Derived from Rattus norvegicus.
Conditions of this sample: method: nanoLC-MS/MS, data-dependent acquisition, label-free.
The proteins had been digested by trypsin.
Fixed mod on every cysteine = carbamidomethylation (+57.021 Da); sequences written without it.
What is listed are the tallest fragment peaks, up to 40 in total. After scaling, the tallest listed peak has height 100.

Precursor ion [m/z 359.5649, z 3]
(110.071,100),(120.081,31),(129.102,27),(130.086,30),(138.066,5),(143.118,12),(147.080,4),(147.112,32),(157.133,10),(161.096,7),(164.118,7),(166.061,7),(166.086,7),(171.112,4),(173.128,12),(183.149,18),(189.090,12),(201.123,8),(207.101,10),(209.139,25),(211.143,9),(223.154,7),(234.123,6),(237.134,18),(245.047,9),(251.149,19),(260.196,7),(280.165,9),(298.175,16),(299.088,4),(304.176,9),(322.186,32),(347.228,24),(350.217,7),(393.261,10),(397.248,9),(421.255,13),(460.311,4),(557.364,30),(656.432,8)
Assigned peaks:
y1 147.112
y2 260.196
y3 347.228
y4 460.311
y5 557.364
y6 656.432
y7²⁺ 397.248
b2 171.112
b4 421.255
y1-H2O 129.102
y1-NH3 130.086
a2 143.118
a4 393.261
IS-CO internal 173.128
PI-CO internal 183.149
IS internal 201.123
HV-CO internal 209.139
PI internal 211.143
LH-CO internal 223.154
HV internal 237.134
LH internal 251.149
PIS-H2O internal 280.165
PIS internal 298.175
ALH internal 322.186
LHV internal 350.217
imm. H 110.071
What it could be:
1. VALHVPISLK (near certain, 99%)
Mods: none
Elemental formula: C51H89N13O12
Monoisotopic mass: 1075.6754 Da
Mass error: -2.3 ppm
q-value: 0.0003
Precursor neutral mass: 1075.673 Da